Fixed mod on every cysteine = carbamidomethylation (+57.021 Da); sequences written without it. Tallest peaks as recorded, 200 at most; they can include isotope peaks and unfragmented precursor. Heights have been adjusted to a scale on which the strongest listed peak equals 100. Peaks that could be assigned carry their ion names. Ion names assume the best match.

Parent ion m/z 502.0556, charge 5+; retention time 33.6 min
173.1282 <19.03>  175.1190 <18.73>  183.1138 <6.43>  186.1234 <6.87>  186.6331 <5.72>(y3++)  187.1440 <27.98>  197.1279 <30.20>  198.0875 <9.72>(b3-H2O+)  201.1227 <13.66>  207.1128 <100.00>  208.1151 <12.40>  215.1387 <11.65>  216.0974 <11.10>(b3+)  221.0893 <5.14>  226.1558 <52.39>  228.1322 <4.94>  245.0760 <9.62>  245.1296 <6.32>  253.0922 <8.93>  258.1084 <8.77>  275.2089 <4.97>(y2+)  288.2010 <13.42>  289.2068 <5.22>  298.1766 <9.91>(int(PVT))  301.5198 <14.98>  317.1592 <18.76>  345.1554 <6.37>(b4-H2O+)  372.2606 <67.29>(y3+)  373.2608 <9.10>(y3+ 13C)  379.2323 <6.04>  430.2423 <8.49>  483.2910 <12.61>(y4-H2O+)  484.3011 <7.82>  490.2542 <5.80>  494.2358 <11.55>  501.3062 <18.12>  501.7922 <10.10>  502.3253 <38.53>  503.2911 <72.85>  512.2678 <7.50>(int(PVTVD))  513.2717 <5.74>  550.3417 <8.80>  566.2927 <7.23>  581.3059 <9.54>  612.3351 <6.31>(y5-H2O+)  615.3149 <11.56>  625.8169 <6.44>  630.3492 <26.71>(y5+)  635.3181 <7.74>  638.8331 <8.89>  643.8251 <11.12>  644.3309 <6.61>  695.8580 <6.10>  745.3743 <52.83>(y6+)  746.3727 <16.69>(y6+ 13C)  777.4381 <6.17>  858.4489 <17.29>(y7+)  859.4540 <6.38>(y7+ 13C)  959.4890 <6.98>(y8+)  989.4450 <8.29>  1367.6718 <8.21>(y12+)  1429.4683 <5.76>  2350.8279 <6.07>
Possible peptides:
1. GASFPVTVDHKYGSTTIDEEPKK, probability 90%
PTMs: none; Formula: C111H172N28O38; Theoretical neutral mass: 2505.2387 Da; Mass error: +1.1 ppm; Cleavages seen: 8 of 22; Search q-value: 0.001; Measured neutral mass: 2505.242 Da

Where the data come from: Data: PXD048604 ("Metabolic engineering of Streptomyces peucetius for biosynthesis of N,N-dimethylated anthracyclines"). The sample under study is from Streptomyces peucetius subsp. caesius. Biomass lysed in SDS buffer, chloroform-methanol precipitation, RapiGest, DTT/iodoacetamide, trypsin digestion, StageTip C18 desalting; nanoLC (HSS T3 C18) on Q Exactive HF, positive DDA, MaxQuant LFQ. Proteolytic enzyme: trypsin. Measured on Q Exactive HF (HCD).